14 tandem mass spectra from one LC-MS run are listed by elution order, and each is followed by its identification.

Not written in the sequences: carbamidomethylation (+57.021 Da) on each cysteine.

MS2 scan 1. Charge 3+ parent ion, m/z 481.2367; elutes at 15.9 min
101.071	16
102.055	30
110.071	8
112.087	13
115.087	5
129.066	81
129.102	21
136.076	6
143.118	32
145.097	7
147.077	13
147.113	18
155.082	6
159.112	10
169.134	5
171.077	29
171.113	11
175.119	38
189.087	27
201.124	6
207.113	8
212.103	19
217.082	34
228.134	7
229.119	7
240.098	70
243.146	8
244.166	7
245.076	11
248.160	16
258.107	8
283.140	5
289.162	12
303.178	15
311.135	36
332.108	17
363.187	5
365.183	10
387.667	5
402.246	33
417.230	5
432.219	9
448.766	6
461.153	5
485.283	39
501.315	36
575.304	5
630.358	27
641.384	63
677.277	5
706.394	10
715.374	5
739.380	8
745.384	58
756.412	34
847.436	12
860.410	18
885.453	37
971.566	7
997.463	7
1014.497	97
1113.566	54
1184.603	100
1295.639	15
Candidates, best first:
1. EQAVEEDRPVGGR	90%
Mods: none | Mass error: -5.2 ppm | Taxon: Canis lupus | Observed mass: 1440.688 Da
Peak annotations:
175.119	y1
289.162	y3
485.283	y5
243.146	y5 2+
641.384	y6
756.412	y7
885.453	y8
1014.497	y9
1113.566	y10
1184.603	y11
258.107	b2
739.380	y7-NH3
997.463	y9-NH3
1295.639	y12-NH3
240.098	b2-H2O
311.135	b3-H2O
102.055	a1
143.118	int AV-CO
171.113	int AV
201.124	int VE-CO
217.082	int ED-CO
229.119	int VE
245.076	int ED
101.071	immonium Q
112.087	immonium R-NH3

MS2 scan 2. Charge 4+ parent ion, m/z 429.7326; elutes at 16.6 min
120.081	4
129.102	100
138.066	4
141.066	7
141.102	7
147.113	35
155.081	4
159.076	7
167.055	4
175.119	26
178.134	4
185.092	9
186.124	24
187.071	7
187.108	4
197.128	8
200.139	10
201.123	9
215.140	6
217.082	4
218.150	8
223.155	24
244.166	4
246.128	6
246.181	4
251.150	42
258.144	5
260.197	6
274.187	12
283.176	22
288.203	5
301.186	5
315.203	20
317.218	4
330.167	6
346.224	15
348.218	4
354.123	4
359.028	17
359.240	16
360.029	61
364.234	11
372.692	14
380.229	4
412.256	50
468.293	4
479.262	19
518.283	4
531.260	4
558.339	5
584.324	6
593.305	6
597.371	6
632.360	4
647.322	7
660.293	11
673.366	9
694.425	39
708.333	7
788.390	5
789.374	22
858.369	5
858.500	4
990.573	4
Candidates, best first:
1. HLLDNDEGKPGKPPAK	99%
Mods: none | Mass error: +0.6 ppm | Taxon: Canis lupus | Observed mass: 1714.901 Da
Peak annotations:
147.113	y1
218.150	y2
315.203	y3
412.256	y4
597.371	y6
694.425	y7
251.150	b2
364.234	b3
479.262	b4
593.305	b5
708.333	b6
129.102	y1-H2O
200.139	y2-H2O
201.123	y2-NH3
990.573	y10-H2O
346.224	b3-H2O
223.155	a2
283.176	int GKP
380.229	int PGKP

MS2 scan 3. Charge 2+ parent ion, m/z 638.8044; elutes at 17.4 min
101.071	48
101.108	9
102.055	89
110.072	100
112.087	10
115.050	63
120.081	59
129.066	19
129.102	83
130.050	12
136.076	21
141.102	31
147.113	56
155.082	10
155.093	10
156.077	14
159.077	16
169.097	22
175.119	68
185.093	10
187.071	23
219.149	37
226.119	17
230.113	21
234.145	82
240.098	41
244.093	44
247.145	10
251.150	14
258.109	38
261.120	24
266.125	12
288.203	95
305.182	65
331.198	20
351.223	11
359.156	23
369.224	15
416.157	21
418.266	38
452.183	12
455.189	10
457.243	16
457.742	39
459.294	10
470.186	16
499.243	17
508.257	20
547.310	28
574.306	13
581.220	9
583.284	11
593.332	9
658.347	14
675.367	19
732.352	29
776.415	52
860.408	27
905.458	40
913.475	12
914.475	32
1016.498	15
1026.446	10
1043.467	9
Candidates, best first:
1. GGEQETQELASK	99%
Mods: none | Mass error: -0.0 ppm | Taxon: Canis lupus | Observed mass: 1275.594 Da
Peak annotations:
147.113	y1
234.145	y2
305.182	y3
418.266	y4
547.310	y5
675.367	y6
776.415	y7
905.458	y8
115.050	b2
244.093	b3
1043.467	b10
129.102	y1-H2O
658.347	y6-NH3
1016.498	y9-NH3
508.257	y9-H2O 2+
1026.446	b10-NH3
359.156	int QET
101.071	immonium Q
101.108	immonium K
102.055	immonium E

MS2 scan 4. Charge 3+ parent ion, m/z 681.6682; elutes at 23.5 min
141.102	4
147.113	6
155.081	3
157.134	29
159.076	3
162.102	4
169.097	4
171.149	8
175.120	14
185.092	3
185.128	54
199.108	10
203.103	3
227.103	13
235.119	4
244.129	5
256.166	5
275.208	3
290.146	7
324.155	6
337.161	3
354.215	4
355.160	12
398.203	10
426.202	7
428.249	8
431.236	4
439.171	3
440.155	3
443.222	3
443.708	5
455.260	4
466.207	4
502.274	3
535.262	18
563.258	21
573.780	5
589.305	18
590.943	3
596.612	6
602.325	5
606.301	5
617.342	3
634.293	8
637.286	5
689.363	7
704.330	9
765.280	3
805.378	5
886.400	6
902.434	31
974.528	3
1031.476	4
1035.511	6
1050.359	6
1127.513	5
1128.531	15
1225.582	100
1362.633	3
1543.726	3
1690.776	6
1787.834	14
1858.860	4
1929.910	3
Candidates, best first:
1. LAAPEQAHPPEPTDSANAAR	99%
Mods: none | Mass error: +0.5 ppm | Observed mass: 2041.983 Da
Peak annotations:
175.120	y1
431.236	y4
502.274	y5
589.305	y6
704.330	y7
805.378	y8
902.434	y9
1031.476	y10
1128.531	y11
1225.582	y12
1362.633	y13
1690.776	y16
1787.834	y17
596.612	y17 3+
1858.860	y18
1929.910	y19
185.128	b2
256.166	b3
1543.726	y15-H2O
157.134	a2
141.102	int AP-CO
159.076	int SA
169.097	int AP
199.108	int PT
227.103	int PE
235.119	int HP
324.155	int PPE
337.161	int QAH
355.160	int PEQ
426.202	int APEQ
466.207	int EQAH
563.258	int PEQAH
637.286	int PPEPTD

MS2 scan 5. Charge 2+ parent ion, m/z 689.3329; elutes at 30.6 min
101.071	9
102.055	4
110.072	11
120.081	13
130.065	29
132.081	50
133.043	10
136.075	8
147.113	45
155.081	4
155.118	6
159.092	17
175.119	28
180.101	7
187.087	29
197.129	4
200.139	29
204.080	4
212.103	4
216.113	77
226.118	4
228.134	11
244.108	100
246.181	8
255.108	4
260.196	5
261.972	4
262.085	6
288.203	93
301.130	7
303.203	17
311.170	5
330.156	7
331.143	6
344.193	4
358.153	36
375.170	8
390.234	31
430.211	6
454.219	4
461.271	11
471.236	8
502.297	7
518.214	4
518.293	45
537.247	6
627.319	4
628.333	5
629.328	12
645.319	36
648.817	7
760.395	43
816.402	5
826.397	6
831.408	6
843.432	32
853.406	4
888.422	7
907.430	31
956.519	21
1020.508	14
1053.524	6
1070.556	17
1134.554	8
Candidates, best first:
1. GWNLM(+15.99)NQGASGVK	99%
Mods: oxidation on M5 | Mass error: +0.4 ppm | Observed mass: 1376.651 Da
Peak annotations:
147.113	y1
246.181	y2
303.203	y3
390.234	y4
461.271	y5
518.293	y6
760.395	y8
907.430	y9
454.219	y9 2+
1020.508	y10
1134.554	y11
244.108	b2
358.153	b3
471.236	b4
629.328	y7-NH3
843.432	y9-CH4SO
956.519	y10-CH4SO
1070.556	y11-CH4SO
216.113	a2
330.156	a3
200.139	int NL-CO
228.134	int NL
262.085	int M(+15.99)N
301.130	int WN
375.170	int NLM(+15.99)
101.071	immonium Q
159.092	immonium W

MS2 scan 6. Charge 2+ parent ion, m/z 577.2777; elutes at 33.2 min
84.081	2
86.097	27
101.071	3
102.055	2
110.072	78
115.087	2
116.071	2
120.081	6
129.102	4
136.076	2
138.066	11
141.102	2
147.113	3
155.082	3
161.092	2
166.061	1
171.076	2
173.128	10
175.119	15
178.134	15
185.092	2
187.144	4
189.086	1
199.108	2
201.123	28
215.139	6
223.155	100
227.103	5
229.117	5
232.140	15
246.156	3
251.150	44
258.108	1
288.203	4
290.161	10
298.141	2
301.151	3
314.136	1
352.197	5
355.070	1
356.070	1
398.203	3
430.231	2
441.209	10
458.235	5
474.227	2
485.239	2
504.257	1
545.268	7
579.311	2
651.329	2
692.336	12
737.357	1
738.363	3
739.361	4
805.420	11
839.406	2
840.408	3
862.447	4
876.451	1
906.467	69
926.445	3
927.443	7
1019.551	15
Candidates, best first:
1. DLSTSFQEAR	90%
Mods: none | Mass error: -0.2 ppm | Observed mass: 1152.541 Da
Peak annotations:
175.119	y1
246.156	y2
737.357	y6
229.117	b2
485.239	y4-H2O
298.141	b3-H2O
201.123	a2
86.097	immonium L/I
101.071	immonium Q
102.055	immonium E
120.081	immonium F

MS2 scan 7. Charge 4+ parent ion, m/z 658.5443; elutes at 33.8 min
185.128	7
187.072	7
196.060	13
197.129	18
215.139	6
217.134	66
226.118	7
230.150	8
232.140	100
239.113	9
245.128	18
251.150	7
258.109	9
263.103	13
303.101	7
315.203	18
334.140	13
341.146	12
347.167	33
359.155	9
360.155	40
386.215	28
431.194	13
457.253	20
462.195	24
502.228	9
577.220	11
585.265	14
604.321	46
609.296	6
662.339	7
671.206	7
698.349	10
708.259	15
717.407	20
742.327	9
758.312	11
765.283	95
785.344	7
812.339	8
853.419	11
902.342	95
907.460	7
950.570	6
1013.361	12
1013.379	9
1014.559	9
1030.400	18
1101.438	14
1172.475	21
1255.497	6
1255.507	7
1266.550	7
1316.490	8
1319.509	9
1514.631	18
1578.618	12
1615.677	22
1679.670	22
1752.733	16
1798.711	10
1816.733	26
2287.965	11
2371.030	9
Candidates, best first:
1. VPFDAATLHTSTAM(+15.99)AAQHGMDDDGR	99%
Mods: oxidation on M14 | Mass error: -0.3 ppm | Observed mass: 2630.148 Da
Peak annotations:
232.140	y2
347.167	y3
462.195	y4
577.220	y5
708.259	y6
765.283	y7
902.342	y8
1030.400	y9
1101.438	y10
1172.475	y11
1319.509	y12
1578.618	y15
1679.670	y16
1816.733	y17
2287.965	y22
1266.550	y24 2+
197.129	b2
1013.379	y9-NH3
1255.507	y12-CH4SO
1514.631	y15-CH4SO
1615.677	y16-CH4SO
1752.733	y17-CH4SO
1798.711	y17-H2O
2371.030	y23-CH4SO
187.072	int DA
215.139	int TL
217.134	int PF-CO
239.113	int HT
245.128	int PF
251.150	int LH
258.109	int DAA
263.103	int FD
334.140	int FDA
359.155	int DAAT
360.155	int PFD
431.194	int PFDA
502.228	int PFDAA

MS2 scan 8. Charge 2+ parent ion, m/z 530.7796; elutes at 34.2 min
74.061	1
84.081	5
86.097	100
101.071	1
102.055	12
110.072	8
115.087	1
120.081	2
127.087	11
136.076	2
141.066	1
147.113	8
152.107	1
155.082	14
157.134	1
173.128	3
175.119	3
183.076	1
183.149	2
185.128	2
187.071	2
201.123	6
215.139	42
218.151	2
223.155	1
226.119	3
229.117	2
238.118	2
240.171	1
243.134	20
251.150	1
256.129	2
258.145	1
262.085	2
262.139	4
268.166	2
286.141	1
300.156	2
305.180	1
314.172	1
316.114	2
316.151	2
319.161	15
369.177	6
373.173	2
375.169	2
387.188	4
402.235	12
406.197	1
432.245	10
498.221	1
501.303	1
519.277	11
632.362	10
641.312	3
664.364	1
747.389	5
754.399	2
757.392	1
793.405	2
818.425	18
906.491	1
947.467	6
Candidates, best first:
1. LEADLSLGDK	99%
Mods: none | Mass error: -0.1 ppm | Taxon: Canis lupus | Observed mass: 1059.545 Da
Peak annotations:
147.113	y1
262.139	y2
319.161	y3
432.245	y4
519.277	y5
632.362	y6
747.389	y7
818.425	y8
947.467	y9
243.134	b2
314.172	b3
215.139	a2
173.128	int LS-CO
187.071	int AD
201.123	int LS
229.117	int DL
258.145	int SLG
286.141	int LGD
300.156	int ADL
316.114	int EAD
316.151	int DLS
373.173	int SLGD
387.188	int ADLS
84.081	immonium K-NH3
86.097	immonium L/I
102.055	immonium E

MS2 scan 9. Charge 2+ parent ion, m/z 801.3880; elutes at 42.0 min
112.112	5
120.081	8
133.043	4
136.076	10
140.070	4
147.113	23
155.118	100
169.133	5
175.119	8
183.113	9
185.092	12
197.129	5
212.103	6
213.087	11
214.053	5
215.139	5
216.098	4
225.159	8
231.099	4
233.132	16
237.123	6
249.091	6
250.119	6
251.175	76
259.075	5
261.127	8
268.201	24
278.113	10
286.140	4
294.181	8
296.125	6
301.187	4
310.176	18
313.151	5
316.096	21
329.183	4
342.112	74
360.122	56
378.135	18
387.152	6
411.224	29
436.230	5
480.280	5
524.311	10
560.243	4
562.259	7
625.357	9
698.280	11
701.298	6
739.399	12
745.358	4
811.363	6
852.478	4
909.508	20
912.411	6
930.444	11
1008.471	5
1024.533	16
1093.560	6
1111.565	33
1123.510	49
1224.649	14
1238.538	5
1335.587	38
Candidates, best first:
1. ETM(+15.99)LSDGLNTLTYK	99%
Mods: oxidation on M3 | Mass error: -2.5 ppm | Taxon: Canis lupus | Observed mass: 1600.761 Da
Peak annotations:
147.113	y1
310.176	y2
411.224	y3
524.311	y4
625.357	y5
739.399	y6
852.478	y7
909.508	y8
1024.533	y9
1111.565	y10
1224.649	y11
231.099	b2
378.135	b3
1093.560	y10-H2O
213.087	b2-H2O
360.122	b3-H2O
560.243	b5-H2O
286.140	int DGL
329.183	int LNT
136.076	immonium Y

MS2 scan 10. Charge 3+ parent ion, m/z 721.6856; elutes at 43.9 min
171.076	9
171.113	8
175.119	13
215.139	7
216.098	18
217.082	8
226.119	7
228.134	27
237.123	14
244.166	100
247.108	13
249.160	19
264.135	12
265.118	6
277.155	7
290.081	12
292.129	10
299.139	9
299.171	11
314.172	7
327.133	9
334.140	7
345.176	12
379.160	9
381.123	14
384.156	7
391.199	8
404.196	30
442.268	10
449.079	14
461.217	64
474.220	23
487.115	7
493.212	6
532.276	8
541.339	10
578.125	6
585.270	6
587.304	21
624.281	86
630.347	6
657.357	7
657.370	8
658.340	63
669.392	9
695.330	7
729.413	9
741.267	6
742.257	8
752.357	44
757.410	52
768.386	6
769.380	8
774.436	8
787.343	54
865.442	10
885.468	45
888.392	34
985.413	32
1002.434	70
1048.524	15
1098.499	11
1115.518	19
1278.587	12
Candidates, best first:
1. TDKELAVQYLNTYYGCPK	99%
Mods: only the fixed ones | Mass error: -0.2 ppm | Observed mass: 2162.035 Da
Peak annotations:
244.166	y2
404.196	y3
461.217	y4
624.281	y5
787.343	y6
888.392	y7
1002.434	y8
1115.518	y9
1278.587	y10
217.082	b2
345.176	b3
474.220	b4
587.304	b5
658.340	b6
757.410	b7
885.468	b8
1048.524	b9
985.413	y8-NH3
493.212	y8-NH3 2+
1098.499	y9-NH3
630.347	a6
729.413	a7
171.113	int AV
216.098	int NT
228.134	int VQ
237.123	int TY-CO
247.108	int TY-H2O
249.160	int YL-CO
264.135	int QY-CO
265.118	int TY
277.155	int YL
292.129	int QY
299.139	int YY-CO
299.171	int AVQ
314.172	int ELA
327.133	int YY
379.160	int NTY
381.123	int YGC
384.156	int YYG
391.199	int VQY
442.268	int KELA

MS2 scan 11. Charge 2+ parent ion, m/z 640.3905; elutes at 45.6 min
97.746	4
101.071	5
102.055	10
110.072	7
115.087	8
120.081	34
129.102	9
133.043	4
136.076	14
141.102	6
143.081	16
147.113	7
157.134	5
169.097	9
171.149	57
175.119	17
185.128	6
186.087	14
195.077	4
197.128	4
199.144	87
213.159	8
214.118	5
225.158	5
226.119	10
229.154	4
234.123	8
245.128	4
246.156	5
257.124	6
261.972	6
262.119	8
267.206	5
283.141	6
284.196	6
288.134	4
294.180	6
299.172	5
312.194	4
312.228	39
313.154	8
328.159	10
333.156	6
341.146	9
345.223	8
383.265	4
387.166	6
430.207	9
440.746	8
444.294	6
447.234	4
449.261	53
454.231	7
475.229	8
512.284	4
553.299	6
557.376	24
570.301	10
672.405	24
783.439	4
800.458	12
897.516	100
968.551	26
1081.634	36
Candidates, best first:
1. VVLAPQDLVVAR	99%
Mods: none | Mass error: +0.4 ppm | Taxon: Canis lupus | Observed mass: 1278.766 Da
Peak annotations:
175.119	y1
246.156	y2
345.223	y3
444.294	y4
557.376	y5
672.405	y6
800.458	y7
897.516	y8
449.261	y8 2+
968.551	y9
1081.634	y10
199.144	b2
312.228	b3
383.265	b4
783.439	y7-NH3
440.746	y8-NH3 2+
171.149	a2
141.102	int AP-CO
157.134	int LA-CO
169.097	int AP
185.128	int LA
213.159	int VL
226.119	int PQ
284.196	int VLA
341.146	int PQD
454.231	int PQDL
553.299	int PQDLV
101.071	immonium Q

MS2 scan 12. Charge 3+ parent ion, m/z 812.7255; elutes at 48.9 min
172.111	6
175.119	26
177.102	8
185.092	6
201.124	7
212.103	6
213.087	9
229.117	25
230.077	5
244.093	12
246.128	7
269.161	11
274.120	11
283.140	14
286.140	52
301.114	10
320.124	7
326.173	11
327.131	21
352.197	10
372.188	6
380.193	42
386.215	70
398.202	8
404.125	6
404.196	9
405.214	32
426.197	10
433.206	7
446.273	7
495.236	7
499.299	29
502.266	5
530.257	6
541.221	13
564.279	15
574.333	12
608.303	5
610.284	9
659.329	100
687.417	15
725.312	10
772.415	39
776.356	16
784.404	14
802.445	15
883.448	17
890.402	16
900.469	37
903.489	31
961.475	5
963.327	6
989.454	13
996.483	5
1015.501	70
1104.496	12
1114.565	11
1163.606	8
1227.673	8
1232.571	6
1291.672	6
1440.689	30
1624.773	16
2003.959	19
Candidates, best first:
1. LDGFPPGQPSPDNVDQICLPNR	99%
Mods: only the fixed ones | Mass error: +0.3 ppm | Observed mass: 2435.155 Da
Peak annotations:
175.119	y1
386.215	y3
499.299	y4
659.329	y5
772.415	y6
900.469	y7
1015.501	y8
1114.565	y9
1440.689	y12
1624.773	y14
2003.959	y18
229.117	b2
286.140	b3
433.206	b4
530.257	b5
996.483	b10
883.448	y7-NH3
201.124	a2
405.214	a4
502.266	a5
185.092	int PS
212.103	int PN
213.087	int PD
230.077	int DN
244.093	int DQ
246.128	int IC-CO
274.120	int IC
283.140	int PGQ
320.124	int DGF
327.131	int PDN
380.193	int PPGQ
426.197	int PDNV
541.221	int PDNVD
564.279	int PPGQPS
610.284	int PSPDNV

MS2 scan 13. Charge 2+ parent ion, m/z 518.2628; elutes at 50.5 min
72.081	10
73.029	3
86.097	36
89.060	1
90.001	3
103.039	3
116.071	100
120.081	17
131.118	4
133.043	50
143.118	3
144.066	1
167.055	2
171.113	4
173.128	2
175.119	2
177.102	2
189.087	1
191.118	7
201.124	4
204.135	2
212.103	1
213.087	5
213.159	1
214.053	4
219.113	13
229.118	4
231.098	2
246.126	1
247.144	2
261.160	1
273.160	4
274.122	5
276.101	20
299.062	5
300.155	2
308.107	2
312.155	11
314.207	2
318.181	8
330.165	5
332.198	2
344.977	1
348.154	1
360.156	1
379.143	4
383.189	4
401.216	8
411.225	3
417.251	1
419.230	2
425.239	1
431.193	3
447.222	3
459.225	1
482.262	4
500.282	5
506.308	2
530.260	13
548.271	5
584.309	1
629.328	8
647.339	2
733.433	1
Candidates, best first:
1. FAVETVICP	99%
Mods: only the fixed ones | Mass error: +0.4 ppm | Observed mass: 1034.511 Da
Peak annotations:
116.071	y1
276.101	y2
219.113	b2
318.181	b3
447.222	b4
548.271	b5
647.339	b6
530.260	b5-H2O
629.328	b6-H2O
191.118	a2
419.230	a4
143.118	int AV-CO
171.113	int AV
173.128	int TV-CO
201.124	int TV
213.087	int ET-H2O
213.159	int VI
229.118	int VE
231.098	int ET
246.126	int IC-CO
274.122	int IC
300.155	int AVE
312.155	int VET-H2O
314.207	int TVI
330.165	int VET
72.081	immonium V
86.097	immonium L/I
120.081	immonium F
133.043	immonium C(cam)

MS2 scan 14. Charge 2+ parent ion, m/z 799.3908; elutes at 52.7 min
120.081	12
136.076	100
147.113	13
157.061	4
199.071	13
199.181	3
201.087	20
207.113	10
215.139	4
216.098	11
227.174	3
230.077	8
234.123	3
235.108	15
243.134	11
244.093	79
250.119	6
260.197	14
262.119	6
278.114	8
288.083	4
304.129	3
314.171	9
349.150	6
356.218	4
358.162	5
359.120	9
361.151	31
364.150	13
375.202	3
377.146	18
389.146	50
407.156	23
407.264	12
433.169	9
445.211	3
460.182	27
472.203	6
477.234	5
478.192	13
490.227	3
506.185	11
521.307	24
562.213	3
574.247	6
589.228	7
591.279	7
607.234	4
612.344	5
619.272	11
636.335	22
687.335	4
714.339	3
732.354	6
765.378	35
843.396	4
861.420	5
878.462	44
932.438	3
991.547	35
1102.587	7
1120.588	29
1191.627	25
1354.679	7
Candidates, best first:
1. ENYAELLEDNFLK	99%
Mods: none | Mass error: -0.1 ppm | Taxon: Canis lupus | Observed mass: 1596.767 Da
Peak annotations:
147.113	y1
260.197	y2
407.264	y3
521.307	y4
636.335	y5
765.378	y6
878.462	y7
991.547	y8
1120.588	y9
1191.627	y10
1354.679	y11
244.093	b2
407.156	b3
478.192	b4
607.234	b5
1102.587	y9-H2O
389.146	b3-H2O
460.182	b4-H2O
589.228	b5-H2O
216.098	a2
199.181	int LL-CO
201.087	int AE
207.113	int YA-CO
215.139	int EL-CO
227.174	int LL
230.077	int DN
234.123	int NF-CO
235.108	int YA
243.134	int EL
250.119	int NY-CO
262.119	int NF
278.114	int NY
314.171	int AEL
349.150	int NYA
356.218	int ELL
358.162	int LED
359.120	int EDN
364.150	int YAE
375.202	int NFL
377.146	int DNF
472.203	int LEDN
477.234	int YAEL
490.227	int DNFL
506.185	int EDNF
120.081	immonium F
136.076	immonium Y

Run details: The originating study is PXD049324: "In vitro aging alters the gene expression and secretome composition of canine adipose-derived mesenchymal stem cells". The biological material was derived from Canis lupus familiaris. The sample: strain: adipose-derived mesenchymal stem cells; material: secretome (conditioned culture medium); health: healthy donor; medium: serum-free DMEM low glucose, 48 h; extract: TCA/deoxycholate protein precipitation, trypsin digest. Proteins were cut into peptides with trypsin. Mass spectrometer: Q Exactive Plus.